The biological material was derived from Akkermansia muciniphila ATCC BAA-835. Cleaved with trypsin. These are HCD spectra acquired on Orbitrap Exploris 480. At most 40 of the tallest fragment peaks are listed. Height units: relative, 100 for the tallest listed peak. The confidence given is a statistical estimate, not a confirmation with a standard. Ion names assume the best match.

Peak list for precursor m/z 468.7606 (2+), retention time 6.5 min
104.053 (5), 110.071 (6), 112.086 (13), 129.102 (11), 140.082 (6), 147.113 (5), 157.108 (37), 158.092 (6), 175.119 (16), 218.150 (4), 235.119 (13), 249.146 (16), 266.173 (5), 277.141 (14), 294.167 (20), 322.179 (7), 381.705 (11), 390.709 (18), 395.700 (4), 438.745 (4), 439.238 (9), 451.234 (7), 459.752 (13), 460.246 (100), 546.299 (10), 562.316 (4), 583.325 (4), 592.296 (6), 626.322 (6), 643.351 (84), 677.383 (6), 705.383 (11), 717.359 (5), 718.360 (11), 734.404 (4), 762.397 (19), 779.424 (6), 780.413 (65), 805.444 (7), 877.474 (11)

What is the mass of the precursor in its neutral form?
Taking the proton mass 1.00728 off the m/z and then multiplying by 2 gives 935.507 Da.

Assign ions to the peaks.
175.12 y1
546.30 y6
643.35 y7
322.18 y7++
780.41 y8
390.71 y8++
294.17 b2
592.30 b6
705.38 b7
762.40 b8
381.71 b8++
157.11 y1-H2O
158.09 y1-NH3
626.32 y7-NH3
277.14 b2-NH3
266.17 a2
677.38 a7
734.40 a8
459.75 parent-H2O++
460.25 parent-NH3++
235.12 internal-HP
110.07 immonium H
112.09 immonium R-NH3

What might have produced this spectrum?
RHPGGSLGR - 99%

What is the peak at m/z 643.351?
Ion: y7. m/z: 643.351. Corresponds to the last 7 residues (PGGSLGR), charge 1+.

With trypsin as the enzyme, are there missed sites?
Yes: after R1 (1 in all).

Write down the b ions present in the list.
b2, b6, b7 and b8.

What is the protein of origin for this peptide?
KpsF/GutQ family protein (Amuc_0523, B2UNZ1), residues 186 to 194.